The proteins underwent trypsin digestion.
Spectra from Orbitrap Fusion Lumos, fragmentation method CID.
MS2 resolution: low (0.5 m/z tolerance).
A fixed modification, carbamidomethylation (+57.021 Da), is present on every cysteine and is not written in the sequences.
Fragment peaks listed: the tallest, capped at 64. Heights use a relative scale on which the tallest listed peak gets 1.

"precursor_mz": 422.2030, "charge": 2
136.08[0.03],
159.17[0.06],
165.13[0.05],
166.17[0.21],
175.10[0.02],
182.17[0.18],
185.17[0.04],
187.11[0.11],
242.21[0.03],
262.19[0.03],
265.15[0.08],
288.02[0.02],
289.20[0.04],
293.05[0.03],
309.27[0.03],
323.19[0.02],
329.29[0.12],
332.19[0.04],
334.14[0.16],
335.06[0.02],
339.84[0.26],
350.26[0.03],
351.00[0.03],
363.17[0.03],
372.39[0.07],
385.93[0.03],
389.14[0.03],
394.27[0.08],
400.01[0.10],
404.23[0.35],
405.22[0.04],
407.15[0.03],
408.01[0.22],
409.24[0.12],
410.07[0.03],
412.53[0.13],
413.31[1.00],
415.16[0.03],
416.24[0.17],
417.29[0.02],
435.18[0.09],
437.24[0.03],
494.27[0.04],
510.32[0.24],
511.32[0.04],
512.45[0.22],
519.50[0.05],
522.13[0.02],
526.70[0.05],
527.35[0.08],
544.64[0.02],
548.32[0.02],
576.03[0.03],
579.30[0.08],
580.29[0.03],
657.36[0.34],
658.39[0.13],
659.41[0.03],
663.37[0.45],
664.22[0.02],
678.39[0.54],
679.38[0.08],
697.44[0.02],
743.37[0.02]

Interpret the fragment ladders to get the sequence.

The precursor has m/z 422.2030 and charge 2+, which gives a neutral mass of 842.391 Da.

y ladder, starting at 19.018 for water plus a proton, read from the C-terminus:
y1 175.10: +156.08 = R
y2 262.19: +87.09 = S
y3 409.24: +147.05 = F
y4 510.32: +101.08 = T
y5 657.36: +147.04 = F
From the final y ion to the full peptide (MH+): 186.04 = a gap that fits W, or A + D, or E + G, or S + V (order open)

Beginning at a proton (1.007), read the b ions from the N-terminus:
b ion 187.11: +186.10 = a gap that fits W, or A + D, or E + G, or S + V (order open)
b ion 334.14: +147.03 = F
b ion 435.18: +101.04 = T
From the last b ion up to MH+ less water: 390.21 = an open gap

Putting the steps together: [186.10 Da]FTFSR. This is not a full sequence.

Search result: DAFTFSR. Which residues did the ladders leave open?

Gap 186.10 -> DA (186.064)
The peptide's calculated mass is 842.392 Da.

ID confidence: firm, 99%
Marked peaks: a2 159.17 | y1 175.10 | b2 187.11 | y2 262.19 | y5^2+ 329.29 | b3 334.14 | y3 409.24 | y3 iso1 410.07 | prec-H2O^2+ 413.31 | b4 435.18 | y4 510.32 | y4 iso1 511.32 | y5 657.36 | y5 iso1 658.39